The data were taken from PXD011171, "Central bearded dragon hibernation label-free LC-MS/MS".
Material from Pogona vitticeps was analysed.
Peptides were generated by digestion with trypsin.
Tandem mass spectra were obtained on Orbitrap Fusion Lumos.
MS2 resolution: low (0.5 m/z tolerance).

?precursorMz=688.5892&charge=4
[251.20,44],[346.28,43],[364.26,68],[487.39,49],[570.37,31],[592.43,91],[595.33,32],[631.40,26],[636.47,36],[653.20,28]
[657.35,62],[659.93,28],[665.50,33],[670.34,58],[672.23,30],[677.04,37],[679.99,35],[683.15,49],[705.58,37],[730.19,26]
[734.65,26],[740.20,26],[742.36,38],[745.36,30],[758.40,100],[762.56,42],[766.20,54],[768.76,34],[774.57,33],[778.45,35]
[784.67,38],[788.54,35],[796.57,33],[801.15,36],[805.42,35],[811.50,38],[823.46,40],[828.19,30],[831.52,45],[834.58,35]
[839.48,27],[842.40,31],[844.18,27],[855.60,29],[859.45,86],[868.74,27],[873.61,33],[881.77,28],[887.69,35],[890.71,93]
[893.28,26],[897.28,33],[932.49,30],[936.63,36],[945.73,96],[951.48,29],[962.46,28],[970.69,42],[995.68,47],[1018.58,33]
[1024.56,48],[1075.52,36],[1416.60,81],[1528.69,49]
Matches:
1. HLIPMIGPVEHPVDEDLTTSYMEK (prob. 99%)
Modifications: none
Molecular formula: C122H191N29O39S2
Share of listed intensity explained: 36%
Protein match: Synaptopodin 2-like protein (SYNPO2L, A0A6J0TH30)
Protein positions: 279-302
Protein's organism: Pogona vitticeps
Precursor neutral mass: 2750.328 Da
Order not fixed by the main ion series: H1-L2, P4-M5, P8-V9, E10-D14, E15-D16, Y21-K24
Ion assignments:
b2: 251.20
b3-18: 346.28
b3: 364.26
y4: 570.37
b5: 592.43
y5: 657.35
b18^3+: 665.50
y18^3+: 683.15
b6: 705.58
y6: 758.40
b7: 762.56
b14^2+: 768.76
y22^3+: 834.58
y7: 859.45
b16-18^2+: 881.77
b16^2+: 890.71
y15^2+: 897.28
y17^2+: 995.68